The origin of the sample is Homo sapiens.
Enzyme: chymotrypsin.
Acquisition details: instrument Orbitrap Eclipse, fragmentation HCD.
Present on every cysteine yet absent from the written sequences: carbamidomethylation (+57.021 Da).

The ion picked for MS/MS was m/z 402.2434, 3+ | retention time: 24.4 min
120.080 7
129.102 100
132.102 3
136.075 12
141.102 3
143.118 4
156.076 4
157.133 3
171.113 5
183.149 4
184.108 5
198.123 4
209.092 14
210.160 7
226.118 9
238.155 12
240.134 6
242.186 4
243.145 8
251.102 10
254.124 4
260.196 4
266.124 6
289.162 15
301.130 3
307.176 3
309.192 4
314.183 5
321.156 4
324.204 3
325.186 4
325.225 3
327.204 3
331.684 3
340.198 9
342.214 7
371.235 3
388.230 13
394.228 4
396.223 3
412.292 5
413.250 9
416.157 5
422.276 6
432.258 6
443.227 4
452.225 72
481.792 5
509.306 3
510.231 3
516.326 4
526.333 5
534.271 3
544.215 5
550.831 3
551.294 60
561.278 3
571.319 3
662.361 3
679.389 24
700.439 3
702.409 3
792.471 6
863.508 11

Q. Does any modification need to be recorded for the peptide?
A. None to report.

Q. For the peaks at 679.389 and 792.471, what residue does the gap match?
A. Gap: 113.082 | Match: leucine or isoleucine (L/I) | Residue mass: 113.084

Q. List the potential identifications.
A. NKVAIKVGGRY, very high

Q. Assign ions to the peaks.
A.
136.075 → imm. Y
143.118 → int. VA-CO
171.113 → int. VA
198.123 → b(4)-H2O++
226.118 → b(2)-NH3
242.186 → int. IK
243.145 → b(2)
321.156 → y(2)-NH3
324.204 → b(3)-H2O
325.186 → b(3)-NH3
331.684 → y(6)-NH3++
340.198 → y(6)++
342.214 → b(3)
388.230 → y(7)-NH3++
396.223 → b(4)-NH3
412.292 → int. KVAI
413.250 → b(4)
432.258 → y(8)++
452.225 → y(4)
481.792 → y(9)++
509.306 → b(5)-NH3
526.333 → b(5)
534.271 → y(5)-NH3
551.294 → y(5)
662.361 → y(6)-NH3
679.389 → y(6)
792.471 → y(7)
863.508 → y(8)

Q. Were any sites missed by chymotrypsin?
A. No, none.

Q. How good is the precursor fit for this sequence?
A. m/z calculated: 402.2435. Resulting error: -0.3 ppm.

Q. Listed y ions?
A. y4, y5, y6, y7, y8 and y9.

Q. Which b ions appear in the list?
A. b2, b3, b4 and b5.